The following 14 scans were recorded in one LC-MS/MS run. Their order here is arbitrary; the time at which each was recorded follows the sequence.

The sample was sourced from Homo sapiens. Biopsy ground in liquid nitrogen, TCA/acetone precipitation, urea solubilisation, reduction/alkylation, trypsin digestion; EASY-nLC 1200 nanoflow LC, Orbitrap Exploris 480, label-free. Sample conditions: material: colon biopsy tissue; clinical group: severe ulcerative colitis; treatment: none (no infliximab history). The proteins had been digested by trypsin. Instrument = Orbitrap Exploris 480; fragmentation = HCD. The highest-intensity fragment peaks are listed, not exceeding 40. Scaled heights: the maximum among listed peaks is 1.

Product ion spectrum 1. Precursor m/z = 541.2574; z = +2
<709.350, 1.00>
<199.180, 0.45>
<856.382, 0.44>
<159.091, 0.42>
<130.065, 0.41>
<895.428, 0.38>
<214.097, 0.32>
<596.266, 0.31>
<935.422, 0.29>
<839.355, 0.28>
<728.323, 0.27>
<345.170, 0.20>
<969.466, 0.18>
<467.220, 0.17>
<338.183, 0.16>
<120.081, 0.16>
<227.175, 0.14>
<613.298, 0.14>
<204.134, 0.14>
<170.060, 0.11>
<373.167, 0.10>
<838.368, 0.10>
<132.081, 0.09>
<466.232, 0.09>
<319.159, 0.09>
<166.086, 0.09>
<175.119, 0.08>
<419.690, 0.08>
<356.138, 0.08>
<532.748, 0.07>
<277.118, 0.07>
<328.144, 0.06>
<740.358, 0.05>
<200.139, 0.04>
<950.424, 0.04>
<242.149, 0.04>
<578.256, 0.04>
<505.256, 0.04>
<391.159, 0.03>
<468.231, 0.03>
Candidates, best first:
1. WWLEEYR 0.99
Assigned peaks:
159.091: imm. W
175.119: y1
338.183: y2
345.170: a2
373.167: b2
467.220: y3
532.748: prec-NH3++
578.256: y4-H2O
596.266: y4
709.350: y5
895.428: y6
Eluted at 59.5 min

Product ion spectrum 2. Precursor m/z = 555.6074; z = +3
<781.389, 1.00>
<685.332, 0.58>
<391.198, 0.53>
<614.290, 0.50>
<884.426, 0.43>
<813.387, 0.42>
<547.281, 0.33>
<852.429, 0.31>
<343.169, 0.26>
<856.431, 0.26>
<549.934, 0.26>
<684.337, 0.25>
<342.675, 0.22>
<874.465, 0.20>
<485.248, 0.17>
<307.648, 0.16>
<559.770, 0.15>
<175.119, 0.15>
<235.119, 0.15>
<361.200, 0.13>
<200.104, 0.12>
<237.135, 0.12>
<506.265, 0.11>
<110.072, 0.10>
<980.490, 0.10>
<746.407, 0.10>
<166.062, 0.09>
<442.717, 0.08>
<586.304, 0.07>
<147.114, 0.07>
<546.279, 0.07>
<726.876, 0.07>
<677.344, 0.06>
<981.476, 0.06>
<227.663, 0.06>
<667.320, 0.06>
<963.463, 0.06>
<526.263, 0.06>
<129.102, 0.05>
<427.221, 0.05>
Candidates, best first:
1. RAEQEAQAPHWWR 0.99
Assigned peaks:
110.072: imm. H
175.119: y1
200.104: AQ internal
235.119: PH internal
307.648: b5++
342.675: y4++
343.169: b6++
361.200: y2
391.198: y5++
442.717: b8++
485.248: b4
526.263: y8++
547.281: y3
549.934: prec-NH3+++
559.770: b10++
614.290: b5
667.320: b6-H2O
684.337: y4
685.332: b6
781.389: y5
813.387: b7
852.429: y6
856.431: a8
884.426: b8
963.463: b9-H2O
980.490: y7
981.476: b9
Eluted at 22.0 min

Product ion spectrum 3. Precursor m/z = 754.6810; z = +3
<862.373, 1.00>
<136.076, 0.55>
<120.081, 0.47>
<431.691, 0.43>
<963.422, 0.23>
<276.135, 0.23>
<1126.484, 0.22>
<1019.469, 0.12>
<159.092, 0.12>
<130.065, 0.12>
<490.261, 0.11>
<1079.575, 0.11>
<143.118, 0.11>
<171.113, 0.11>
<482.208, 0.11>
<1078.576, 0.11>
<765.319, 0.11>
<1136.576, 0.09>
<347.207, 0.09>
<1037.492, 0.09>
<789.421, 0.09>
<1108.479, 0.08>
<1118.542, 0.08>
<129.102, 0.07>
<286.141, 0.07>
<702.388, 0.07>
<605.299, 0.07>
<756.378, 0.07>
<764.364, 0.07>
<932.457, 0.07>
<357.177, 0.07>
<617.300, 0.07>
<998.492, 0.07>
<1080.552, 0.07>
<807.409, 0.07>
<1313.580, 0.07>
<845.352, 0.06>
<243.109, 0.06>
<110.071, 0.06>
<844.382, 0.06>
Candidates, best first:
1. AGFVGGQFWSVYTPC(cam)DTQNK 0.99
Assigned peaks:
120.081: imm. F
129.102: y1-H2O
136.076: imm. Y
159.092: imm. W
243.109: QN internal
276.135: b3
431.691: y7++
482.208: y8++
490.261: y4
617.300: b7
764.364: b8
765.319: y6
845.352: y7-NH3
862.373: y7
963.422: y8
1019.469: b10-H2O
1037.492: b10
1108.479: y9-H2O
1118.542: b11-H2O
1126.484: y9
Eluted at 74.2 min

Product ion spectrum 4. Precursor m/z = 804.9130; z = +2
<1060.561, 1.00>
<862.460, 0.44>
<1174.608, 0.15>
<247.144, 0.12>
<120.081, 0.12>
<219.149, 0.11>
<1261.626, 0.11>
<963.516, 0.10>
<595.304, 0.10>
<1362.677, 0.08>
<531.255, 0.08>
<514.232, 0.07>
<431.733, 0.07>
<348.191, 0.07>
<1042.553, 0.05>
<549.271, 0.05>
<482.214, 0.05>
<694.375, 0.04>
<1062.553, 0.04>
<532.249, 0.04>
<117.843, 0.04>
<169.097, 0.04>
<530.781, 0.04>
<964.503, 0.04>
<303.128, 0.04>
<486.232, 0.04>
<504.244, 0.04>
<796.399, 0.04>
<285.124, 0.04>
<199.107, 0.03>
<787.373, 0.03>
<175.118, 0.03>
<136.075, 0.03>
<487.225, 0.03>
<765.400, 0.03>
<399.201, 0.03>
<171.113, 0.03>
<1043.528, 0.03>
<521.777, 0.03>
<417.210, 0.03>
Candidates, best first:
1. VFTSNPTPAVLC(cam)FR 0.99
Assigned peaks:
120.081: imm. F
169.097: PA internal
171.113: AV internal
175.118: y1
199.107: PT internal
219.149: a2
247.144: b2
303.128: TSN internal
348.191: b3
417.210: b4-H2O
431.733: y7++
482.214: y3
521.777: y9-H2O++
530.781: y9++
531.255: b5-H2O
532.249: b5-NH3
549.271: b5
595.304: y4
694.375: y5
765.400: y6
796.399: prec-NH3++
862.460: y7
963.516: y8
1042.553: y9-H2O
1043.528: y9-NH3
1060.561: y9
1174.608: y10
1261.626: y11
1362.677: y12
Eluted at 65.1 min

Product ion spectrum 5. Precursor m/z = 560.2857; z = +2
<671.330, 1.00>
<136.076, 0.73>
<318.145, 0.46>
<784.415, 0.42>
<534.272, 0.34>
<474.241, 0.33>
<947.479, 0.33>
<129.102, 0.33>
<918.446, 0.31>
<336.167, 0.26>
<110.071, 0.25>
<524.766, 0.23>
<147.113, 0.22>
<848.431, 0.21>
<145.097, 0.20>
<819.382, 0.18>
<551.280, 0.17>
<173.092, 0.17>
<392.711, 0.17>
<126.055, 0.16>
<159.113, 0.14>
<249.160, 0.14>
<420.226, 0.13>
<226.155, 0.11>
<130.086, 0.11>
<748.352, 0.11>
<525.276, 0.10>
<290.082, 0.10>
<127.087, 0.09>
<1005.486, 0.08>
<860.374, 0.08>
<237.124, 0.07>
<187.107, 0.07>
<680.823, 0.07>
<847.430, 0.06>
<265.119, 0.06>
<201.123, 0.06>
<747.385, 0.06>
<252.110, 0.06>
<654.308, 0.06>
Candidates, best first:
1. ATYIHNC(cam)LK 0.99
Assigned peaks:
110.071: imm. H
129.102: y1-H2O
130.086: y1-NH3
136.076: imm. Y
145.097: a2
147.113: y1
173.092: b2
237.124: TY-CO internal
252.110: HN internal
265.119: TY internal
318.145: b3-H2O
336.167: y5++
392.711: y6++
420.226: y3
474.241: y7++
524.766: y8++
534.272: y4
551.280: prec-H2O++
654.308: y5-NH3
671.330: y5
784.415: y6
860.374: b7
947.479: y7
Eluted at 11.7 min

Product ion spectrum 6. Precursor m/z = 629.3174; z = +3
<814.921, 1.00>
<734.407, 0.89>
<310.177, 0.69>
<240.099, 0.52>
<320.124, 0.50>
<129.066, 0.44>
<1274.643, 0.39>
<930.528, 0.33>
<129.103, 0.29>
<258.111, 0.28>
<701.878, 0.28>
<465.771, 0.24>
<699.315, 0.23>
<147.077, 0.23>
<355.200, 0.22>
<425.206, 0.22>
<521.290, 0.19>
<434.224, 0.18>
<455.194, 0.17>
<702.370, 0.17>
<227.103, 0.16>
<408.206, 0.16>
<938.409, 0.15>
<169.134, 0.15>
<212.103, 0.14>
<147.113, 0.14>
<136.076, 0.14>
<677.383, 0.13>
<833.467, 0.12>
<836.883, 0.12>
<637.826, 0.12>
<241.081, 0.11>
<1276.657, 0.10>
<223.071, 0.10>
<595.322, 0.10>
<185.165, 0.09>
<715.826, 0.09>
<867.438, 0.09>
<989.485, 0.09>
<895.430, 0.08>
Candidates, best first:
1. EQPEKPSC(cam)PVGGVLSSSK 0.99
Assigned peaks:
129.103: y1-H2O
147.113: y1
227.103: PE internal
240.099: b2-H2O
241.081: b2-NH3
258.111: b2
355.200: PEK internal
408.206: y4
465.771: y10++
521.290: y5
637.826: y13++
677.383: y7
699.315: PEKPSC(cam) internal
701.878: y14++
734.407: y8
814.921: y16++
833.467: y9
930.528: y10
938.409: b8-H2O
1274.643: y13
Eluted at 23.7 min

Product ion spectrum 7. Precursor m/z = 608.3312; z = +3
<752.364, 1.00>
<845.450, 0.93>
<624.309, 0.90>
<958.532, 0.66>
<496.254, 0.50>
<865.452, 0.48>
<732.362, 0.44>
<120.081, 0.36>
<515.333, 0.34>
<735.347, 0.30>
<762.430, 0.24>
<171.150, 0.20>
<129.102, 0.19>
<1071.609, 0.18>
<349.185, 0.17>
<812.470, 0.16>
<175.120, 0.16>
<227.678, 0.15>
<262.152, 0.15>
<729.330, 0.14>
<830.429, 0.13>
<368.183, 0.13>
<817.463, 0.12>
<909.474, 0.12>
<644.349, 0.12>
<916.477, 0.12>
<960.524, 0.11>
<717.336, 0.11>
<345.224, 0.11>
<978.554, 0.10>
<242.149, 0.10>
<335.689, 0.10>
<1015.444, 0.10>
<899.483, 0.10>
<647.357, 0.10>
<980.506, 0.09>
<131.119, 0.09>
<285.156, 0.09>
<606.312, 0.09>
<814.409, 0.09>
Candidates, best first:
1. KLEMTELLLQQFSSR 0.99
Assigned peaks:
120.081: imm. F
175.120: y1
242.149: LQ internal
262.152: y2
349.185: y3
496.254: y4
624.309: y5
732.362: b6
735.347: y6-NH3
752.364: y6
845.450: b7
865.452: y7
958.532: b8
960.524: y8-H2O
978.554: y8
1071.609: b9
Eluted at 76.2 min

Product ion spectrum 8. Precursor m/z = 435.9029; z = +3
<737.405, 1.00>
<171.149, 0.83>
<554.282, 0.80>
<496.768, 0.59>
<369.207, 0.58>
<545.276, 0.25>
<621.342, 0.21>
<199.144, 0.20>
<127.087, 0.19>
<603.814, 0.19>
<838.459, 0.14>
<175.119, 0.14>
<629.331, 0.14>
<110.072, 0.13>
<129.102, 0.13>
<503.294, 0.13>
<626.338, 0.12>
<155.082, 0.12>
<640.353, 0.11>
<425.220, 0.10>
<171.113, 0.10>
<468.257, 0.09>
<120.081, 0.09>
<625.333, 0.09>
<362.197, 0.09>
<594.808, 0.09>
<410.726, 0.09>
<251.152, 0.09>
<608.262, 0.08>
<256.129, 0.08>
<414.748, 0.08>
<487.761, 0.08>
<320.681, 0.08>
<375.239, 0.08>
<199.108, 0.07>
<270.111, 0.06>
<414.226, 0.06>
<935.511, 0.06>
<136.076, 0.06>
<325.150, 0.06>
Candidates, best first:
1. VVDGPTPHQTVR 0.99
Assigned peaks:
110.072: imm. H
127.087: GP-CO internal
155.082: GP internal
171.113: PT-CO internal
171.149: a2
175.119: y1
199.108: PT internal
199.144: b2
256.129: GPT internal
270.111: DGP internal
320.681: y5++
369.207: y6++
375.239: y3
410.726: y7-H2O++
468.257: y8++
487.761: y9-H2O++
496.768: y9++
503.294: y4
545.276: y10-H2O++
554.282: y10++
594.808: y11-H2O++
603.814: y11++
640.353: y5
737.405: y6
838.459: y7
935.511: y8
Eluted at 8.6 min

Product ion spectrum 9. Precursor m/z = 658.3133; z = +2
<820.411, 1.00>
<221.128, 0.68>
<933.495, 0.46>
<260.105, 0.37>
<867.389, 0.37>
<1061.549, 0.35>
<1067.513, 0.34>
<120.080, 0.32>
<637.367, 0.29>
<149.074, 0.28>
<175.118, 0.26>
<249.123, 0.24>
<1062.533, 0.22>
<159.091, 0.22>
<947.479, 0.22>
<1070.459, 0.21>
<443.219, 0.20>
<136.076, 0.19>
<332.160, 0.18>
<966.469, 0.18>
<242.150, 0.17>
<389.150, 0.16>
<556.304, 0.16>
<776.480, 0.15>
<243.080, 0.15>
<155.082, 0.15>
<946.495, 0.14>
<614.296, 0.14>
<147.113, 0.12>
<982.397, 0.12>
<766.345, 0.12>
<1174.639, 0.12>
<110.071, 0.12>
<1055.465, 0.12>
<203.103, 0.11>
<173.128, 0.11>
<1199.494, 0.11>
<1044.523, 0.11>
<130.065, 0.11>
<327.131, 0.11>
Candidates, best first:
1. TFTVTMEDLMK 0.99
Assigned peaks:
120.080: imm. F
147.113: y1
221.128: a2
249.123: b2
332.160: b3-H2O
766.345: y6
867.389: y7
966.469: y8
1067.513: y9
Eluted at 69.6 min

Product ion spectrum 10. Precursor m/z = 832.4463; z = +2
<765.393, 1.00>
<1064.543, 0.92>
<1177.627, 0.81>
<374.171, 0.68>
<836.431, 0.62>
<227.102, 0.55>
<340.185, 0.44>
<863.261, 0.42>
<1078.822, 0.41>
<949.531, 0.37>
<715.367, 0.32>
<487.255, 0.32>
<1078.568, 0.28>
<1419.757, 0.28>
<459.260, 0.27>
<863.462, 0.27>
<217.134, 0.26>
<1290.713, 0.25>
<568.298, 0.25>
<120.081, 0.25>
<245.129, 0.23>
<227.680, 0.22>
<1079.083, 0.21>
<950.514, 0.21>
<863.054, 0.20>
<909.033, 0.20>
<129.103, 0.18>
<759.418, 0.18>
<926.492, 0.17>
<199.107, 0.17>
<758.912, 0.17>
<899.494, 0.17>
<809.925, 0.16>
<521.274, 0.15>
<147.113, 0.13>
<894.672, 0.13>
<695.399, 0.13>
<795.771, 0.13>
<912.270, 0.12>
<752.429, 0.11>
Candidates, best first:
1. FPEILDLAPFC(cam)TLK 0.99
Assigned peaks:
120.081: imm. F
129.103: y1-H2O
147.113: y1
199.107: PE-CO internal
217.134: a2
227.102: PE internal
245.129: b2
340.185: PEI internal
374.171: b3
459.260: a4
487.255: b4
521.274: y4
568.298: PEILD internal
715.367: b6
758.912: y13++
759.418: y13++ iso1
765.393: y6
836.431: y7
899.494: b8
1064.543: y9
1177.627: y10
1290.713: y11
1419.757: y12
Eluted at 84.9 min

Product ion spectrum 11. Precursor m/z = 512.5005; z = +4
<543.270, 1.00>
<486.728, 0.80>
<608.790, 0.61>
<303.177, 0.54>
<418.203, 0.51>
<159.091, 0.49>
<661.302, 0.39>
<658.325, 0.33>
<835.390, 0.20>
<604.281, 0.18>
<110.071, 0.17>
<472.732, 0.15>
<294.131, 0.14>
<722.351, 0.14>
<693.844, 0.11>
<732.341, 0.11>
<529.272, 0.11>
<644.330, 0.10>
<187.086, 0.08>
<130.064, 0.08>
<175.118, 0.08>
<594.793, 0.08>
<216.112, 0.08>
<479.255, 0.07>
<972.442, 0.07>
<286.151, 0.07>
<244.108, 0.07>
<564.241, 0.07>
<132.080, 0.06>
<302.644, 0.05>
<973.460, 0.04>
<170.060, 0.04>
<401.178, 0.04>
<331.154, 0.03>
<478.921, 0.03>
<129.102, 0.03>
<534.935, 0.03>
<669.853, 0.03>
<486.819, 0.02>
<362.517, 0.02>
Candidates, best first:
1. YREDLSAHLMVAGWDQR 0.99
Assigned peaks:
110.071: imm. H
159.091: imm. W
175.118: y1
216.112: GW-CO internal
244.108: GW internal
286.151: y2-NH3
294.131: y4-NH3++
302.644: y4++
303.177: y2
331.154: y5++
362.517: b9+++
401.178: y3-NH3
418.203: y3
486.728: b8++
543.270: b9++
564.241: b4
604.281: y4
608.790: b10++
658.325: b11++
661.302: y5
693.844: b12++
722.351: b13++
732.341: y6
835.390: b7
972.442: b8
Eluted at 50.6 min

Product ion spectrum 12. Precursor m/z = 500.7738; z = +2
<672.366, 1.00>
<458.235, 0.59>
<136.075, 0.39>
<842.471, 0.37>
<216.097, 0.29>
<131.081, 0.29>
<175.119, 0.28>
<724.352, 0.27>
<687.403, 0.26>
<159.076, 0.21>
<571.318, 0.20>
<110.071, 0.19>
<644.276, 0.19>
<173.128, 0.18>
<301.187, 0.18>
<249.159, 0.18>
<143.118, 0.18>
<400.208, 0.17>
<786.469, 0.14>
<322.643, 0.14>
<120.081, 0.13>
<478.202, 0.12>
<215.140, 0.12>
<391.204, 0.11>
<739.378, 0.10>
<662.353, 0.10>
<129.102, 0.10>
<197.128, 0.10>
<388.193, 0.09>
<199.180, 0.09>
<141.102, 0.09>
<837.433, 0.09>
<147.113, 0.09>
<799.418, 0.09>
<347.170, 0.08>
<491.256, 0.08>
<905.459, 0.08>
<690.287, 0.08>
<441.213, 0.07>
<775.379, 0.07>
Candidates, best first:
1. SAGITLPADR 0.99
Assigned peaks:
131.081: a2
159.076: b2
175.119: y1
197.128: IT-H2O internal
215.140: IT internal
216.097: b3
441.213: y4-NH3
458.235: y4
571.318: y5
672.366: y6
842.471: y8
Eluted at 29.0 min

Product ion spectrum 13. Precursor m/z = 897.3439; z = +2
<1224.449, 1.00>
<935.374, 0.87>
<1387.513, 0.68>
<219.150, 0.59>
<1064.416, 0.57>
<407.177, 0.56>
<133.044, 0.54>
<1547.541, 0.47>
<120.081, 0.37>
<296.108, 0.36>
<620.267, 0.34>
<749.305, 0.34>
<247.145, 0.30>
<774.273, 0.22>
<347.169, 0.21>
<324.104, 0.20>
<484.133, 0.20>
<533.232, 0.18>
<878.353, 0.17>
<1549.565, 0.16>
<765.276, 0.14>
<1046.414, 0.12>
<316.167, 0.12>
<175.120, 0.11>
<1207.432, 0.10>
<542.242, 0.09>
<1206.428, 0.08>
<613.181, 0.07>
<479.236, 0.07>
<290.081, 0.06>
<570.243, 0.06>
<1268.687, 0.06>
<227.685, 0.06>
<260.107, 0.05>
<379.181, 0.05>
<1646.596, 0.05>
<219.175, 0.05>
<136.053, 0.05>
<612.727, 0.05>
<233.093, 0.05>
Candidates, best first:
1. FVC(cam)YC(cam)EGEESGEGDR 0.99
Assigned peaks:
120.081: imm. F
133.044: imm. C(cam)
175.120: y1
219.150: a2
247.145: b2
260.107: VC(cam) internal
290.081: C(cam)E internal
296.108: C(cam)Y-CO internal
324.104: C(cam)Y internal
347.169: y3
379.181: a3
407.177: b3
484.133: C(cam)YC(cam) internal
533.232: y5
542.242: a4
570.243: b4
612.727: y11++
613.181: C(cam)YC(cam)E internal
620.267: y6
749.305: y7
765.276: y13-H2O++
774.273: y13++
878.353: y8
935.374: y9
1046.414: y10-H2O
1064.416: y10
1206.428: y11-H2O
1207.432: y11-NH3
1224.449: y11
1387.513: y12
1547.541: y13
Eluted at 19.2 min

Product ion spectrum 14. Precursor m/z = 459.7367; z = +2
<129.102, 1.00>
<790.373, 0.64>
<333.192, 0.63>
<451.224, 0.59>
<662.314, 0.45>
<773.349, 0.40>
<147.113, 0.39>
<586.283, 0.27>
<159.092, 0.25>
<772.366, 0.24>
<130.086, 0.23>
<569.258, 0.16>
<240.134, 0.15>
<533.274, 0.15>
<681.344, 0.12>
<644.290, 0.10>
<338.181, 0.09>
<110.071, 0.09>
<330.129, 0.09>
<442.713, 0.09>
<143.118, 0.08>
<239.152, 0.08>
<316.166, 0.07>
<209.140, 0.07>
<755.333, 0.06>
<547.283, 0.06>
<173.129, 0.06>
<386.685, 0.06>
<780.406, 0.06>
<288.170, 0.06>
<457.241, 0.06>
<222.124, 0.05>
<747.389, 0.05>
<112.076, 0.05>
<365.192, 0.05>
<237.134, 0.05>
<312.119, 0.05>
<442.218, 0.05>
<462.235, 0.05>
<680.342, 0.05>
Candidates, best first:
1. KQEAEWK 0.99
Assigned peaks:
129.102: y1-H2O
130.086: y1-NH3
147.113: y1
159.092: imm. W
239.152: b2-H2O
240.134: b2-NH3
312.119: EAE-H2O internal
316.166: y2-NH3
330.129: EAE internal
333.192: y2
386.685: b6++
451.224: prec-NH3++
457.241: b4
462.235: y3
533.274: y4
569.258: b5-NH3
586.283: b5
662.314: y5
755.333: b6-NH3
772.366: b6
773.349: y6-NH3
790.373: y6
Eluted at 5.6 min